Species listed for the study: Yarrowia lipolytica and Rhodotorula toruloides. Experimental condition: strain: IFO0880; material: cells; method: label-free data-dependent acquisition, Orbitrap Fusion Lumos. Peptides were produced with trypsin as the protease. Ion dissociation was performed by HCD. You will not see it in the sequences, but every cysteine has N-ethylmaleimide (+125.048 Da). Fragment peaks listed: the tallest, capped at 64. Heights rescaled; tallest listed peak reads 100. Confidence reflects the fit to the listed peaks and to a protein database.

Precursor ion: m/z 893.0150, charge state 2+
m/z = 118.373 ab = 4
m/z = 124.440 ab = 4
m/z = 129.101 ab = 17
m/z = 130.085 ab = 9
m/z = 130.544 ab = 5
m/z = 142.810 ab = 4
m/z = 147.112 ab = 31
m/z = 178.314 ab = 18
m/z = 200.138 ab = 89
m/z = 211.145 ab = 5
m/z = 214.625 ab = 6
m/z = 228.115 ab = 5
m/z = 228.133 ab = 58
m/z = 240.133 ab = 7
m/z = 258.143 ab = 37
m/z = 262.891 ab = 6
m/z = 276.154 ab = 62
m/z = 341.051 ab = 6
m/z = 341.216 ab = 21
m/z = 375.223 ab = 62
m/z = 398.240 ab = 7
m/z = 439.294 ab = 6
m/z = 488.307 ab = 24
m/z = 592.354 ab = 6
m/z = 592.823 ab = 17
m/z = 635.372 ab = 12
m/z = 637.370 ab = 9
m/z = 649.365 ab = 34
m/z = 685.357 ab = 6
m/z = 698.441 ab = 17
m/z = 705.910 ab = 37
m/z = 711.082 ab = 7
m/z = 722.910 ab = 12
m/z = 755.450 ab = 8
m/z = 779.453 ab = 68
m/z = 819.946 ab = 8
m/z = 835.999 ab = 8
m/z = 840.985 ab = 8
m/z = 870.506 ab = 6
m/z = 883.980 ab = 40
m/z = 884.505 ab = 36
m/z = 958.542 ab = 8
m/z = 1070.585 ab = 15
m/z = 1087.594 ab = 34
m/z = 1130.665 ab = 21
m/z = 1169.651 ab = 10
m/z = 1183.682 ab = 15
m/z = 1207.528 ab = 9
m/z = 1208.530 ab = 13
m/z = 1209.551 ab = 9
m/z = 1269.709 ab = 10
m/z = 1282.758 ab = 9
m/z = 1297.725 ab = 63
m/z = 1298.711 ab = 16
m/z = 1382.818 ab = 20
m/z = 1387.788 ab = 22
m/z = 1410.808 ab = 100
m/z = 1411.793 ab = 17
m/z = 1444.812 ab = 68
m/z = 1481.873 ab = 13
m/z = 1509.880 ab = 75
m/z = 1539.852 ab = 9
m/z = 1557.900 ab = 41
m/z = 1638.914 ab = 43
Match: NILGGTVFREPIIVEK
Conf.: 99%
PTMs: none; Chemical formula: C82H137N21O23; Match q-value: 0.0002; Protein match: isocitrate dehydrogenase (NADP(+)) (Rt10032_c14g5356, A0A511KLT1); Location: 207-222; Neutral mass: 1784.015 Da
Annotation:
147.112: y1
276.154: y2
375.223: y3
488.307: y4
698.441: y6
1130.665: y9
1387.788: y12
1444.812: y13
722.910: y13++
1557.900: y14
779.453: y14++
835.999: y15++
228.133: b2
341.216: b3
398.240: b4
958.542: b9
1087.594: b10
592.823: b11++
1297.725: b12
649.365: b12++
1410.808: b13
705.910: b13++
1509.880: b14
755.450: b14++
1638.914: b15
129.101: y1-H2O
130.085: y1-NH3
258.143: y2-H2O
637.370: b7-H2O
200.138: a2
1382.818: a13
1481.873: a14
884.505: precursor-NH3++
211.145: int(PI)